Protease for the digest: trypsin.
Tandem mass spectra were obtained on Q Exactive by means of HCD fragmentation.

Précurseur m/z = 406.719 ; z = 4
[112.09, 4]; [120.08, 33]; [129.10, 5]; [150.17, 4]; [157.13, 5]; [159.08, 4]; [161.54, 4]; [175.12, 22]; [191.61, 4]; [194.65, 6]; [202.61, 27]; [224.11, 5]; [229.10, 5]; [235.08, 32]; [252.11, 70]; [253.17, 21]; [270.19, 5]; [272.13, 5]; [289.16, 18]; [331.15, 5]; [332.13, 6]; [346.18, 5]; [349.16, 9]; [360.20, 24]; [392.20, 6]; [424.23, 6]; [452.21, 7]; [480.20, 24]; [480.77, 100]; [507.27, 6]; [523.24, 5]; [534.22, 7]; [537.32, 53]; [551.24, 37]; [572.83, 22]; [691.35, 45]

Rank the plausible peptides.
NHPMAIIRPSFANR (0.99)

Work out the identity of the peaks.
175.12 (y1) | 289.16 (y2) | 360.20 (y3) | 507.27 (y4) | 691.35 (y6) | 346.18 (y6²⁺) | 424.23 (y7²⁺) | 480.77 (y8²⁺) | 537.32 (y9²⁺) | 572.83 (y10²⁺) | 252.11 (b2) | 349.16 (b3) | 480.20 (b4) | 551.24 (b5) | 272.13 (y2-NH3) | 235.08 (b2-NH3) | 331.15 (b3-H2O) | 332.13 (b3-NH3) | 534.22 (b5-NH3) | 224.11 (a2) | 452.21 (a4) | 523.24 (a5) | 229.10 (PM internal) | 270.19 (IR internal) | 112.09 (immonium R-NH3) | 120.08 (immonium F)

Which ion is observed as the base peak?
The peak at m/z 480.77 is the ion y8²⁺, which here means the last 8 residues (IRPSFANR), charge 2+.